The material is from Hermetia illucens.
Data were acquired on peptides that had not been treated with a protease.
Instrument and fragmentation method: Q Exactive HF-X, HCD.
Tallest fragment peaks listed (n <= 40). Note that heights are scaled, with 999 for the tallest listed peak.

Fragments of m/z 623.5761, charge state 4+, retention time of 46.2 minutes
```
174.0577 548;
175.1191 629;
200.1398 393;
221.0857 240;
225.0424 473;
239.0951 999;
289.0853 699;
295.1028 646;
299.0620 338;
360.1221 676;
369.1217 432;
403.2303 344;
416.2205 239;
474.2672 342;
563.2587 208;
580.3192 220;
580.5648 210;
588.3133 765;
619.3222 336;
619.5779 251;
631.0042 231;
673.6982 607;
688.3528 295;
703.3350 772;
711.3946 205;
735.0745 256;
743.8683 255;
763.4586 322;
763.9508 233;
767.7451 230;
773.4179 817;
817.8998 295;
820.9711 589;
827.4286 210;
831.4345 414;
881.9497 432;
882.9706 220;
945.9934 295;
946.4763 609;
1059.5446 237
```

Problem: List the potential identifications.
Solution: [+42.0106]-MDAIKKKMQGMKIDKDNALDR (confidence 99%)

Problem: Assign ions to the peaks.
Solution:
773.4179 → b13++
703.3350 → y6
588.3133 → y5
289.0853 → b2
360.1221 → b3
175.1191 → y1
673.6982 → y17+++
174.0577 → b1
881.9497 → y15++
831.4345 → y7
403.2303 → y3
474.2672 → y4
619.3222 → p-NH3++++
817.8998 → y14++
688.3528 → y12++
945.9934 → y16++
735.0745 → y19+++
743.8683 → y13-NH3++
619.5779 → p-NH3++++ M+1
416.2205 → y7++
1059.5446 → y9
631.0042 → y16+++
711.3946 → y18+++

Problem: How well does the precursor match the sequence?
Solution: The calculated m/z comes out at 623.5762, for an error of -0.2 ppm.

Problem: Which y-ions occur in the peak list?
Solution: y1, y3, y4, y5, y6, y7, y9, y12, y14, y15, y16, y17, y18 and y19.